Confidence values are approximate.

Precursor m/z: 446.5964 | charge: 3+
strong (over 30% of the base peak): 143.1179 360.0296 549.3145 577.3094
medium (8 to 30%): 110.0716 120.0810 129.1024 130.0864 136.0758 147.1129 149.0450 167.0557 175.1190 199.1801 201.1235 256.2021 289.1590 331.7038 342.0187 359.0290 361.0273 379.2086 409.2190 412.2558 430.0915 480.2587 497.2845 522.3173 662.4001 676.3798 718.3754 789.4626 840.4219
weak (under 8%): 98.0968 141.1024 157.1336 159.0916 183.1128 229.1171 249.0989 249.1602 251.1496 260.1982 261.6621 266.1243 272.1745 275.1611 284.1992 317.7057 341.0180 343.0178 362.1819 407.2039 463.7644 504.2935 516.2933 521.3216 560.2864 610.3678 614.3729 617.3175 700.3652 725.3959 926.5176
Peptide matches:
1. [Carbamidomethyl]-IIQHLVPASFR (confidence 70%)
Neutral mass: 1336.767 Da
Peak assignments:
- 577.3094: y5
- 143.1179: a1
- 549.3145: b4
- 120.0810: imm(F)
- 175.1190: y1
- 110.0716: imm(H)
- 289.1590: y5++
- 480.2587: y4
- 676.3798: y6
- 412.2558: b3
- 789.4626: y7
- 256.2021: a2
- 662.4001: b5
- 409.2190: y3
- 379.2086: internal IQH
- 331.7038: b5++
- 275.1611: b4++
- 521.3216: a4
- 560.2864: y5-NH3
- 251.1496: internal HL
- 926.5176: y8
- 463.7644: y8++
- 284.1992: b2
- 266.1243: internal QH

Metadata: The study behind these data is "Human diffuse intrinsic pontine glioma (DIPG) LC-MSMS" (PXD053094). Derived from Homo sapiens. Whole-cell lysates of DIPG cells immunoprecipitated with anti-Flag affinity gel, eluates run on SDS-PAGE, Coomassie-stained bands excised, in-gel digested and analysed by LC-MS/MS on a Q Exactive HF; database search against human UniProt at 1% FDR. The sample: material: anti-Flag immunoprecipitate from whole-cell lysate; extract: Flag affinity pull-down, SDS-PAGE gel bands. Protease: trypsin. The peptide ions were fragmented by HCD; the mass spectrometer was Q Exactive HF.